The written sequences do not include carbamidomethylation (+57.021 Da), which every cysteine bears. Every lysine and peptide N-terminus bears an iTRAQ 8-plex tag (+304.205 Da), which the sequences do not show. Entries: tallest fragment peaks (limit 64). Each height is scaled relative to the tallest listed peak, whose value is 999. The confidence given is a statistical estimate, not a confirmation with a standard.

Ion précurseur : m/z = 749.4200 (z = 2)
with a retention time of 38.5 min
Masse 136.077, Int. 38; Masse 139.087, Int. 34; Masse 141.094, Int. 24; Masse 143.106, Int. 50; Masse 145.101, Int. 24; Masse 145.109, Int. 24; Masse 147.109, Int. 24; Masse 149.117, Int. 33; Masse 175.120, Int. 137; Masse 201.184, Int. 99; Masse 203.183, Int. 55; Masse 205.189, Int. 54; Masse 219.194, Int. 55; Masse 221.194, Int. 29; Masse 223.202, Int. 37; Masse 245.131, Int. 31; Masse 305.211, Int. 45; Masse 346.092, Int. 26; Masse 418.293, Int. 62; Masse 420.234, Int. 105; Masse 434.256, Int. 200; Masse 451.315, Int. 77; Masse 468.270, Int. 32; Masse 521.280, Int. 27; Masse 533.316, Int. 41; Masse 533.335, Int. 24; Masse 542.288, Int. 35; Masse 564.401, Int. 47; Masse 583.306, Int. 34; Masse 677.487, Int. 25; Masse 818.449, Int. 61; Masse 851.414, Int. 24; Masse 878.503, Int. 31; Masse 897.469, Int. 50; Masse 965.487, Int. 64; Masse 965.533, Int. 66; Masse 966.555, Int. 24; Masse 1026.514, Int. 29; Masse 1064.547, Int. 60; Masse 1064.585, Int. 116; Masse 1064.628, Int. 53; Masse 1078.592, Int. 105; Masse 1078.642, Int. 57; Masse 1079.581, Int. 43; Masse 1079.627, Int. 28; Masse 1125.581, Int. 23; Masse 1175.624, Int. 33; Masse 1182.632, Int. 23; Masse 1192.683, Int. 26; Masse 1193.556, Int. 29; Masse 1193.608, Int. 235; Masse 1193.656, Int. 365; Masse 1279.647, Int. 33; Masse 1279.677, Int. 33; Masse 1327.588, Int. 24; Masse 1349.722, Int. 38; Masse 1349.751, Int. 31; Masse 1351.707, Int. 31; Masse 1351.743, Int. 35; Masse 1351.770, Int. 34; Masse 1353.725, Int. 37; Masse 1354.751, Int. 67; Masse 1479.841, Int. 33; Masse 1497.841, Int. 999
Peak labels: {"y1 +R": 175.120, "y8": 818.449, "y9 +F": 965.533, "y10 +V": 1064.585, "b1 +E": 434.256, "b2 +V": 533.316, "b7": 1026.514, "b8 +V": 1125.581, "whole tag": 305.211}
Peptide call: EVFSMAGVVVR [0.99]
Modifications: only the fixed ones; Formula: C60[13C]7H112N17[15N]O18S; Monoisotopic mass: 1496.8328 Da; Precursor mass error: -4.9 ppm; From protein: RRM domain-containing protein (HNRNPM, A0ABI7ZIK1); Residues: 288-298

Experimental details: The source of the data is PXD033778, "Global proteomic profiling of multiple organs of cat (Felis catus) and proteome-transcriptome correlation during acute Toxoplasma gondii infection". Source species: Felis catus. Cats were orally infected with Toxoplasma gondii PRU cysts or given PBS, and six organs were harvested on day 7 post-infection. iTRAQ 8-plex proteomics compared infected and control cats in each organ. Conditions of this sample: time: 7 days post-infection. Digestion enzyme: trypsin. The measurements were made on TripleTOF 5600.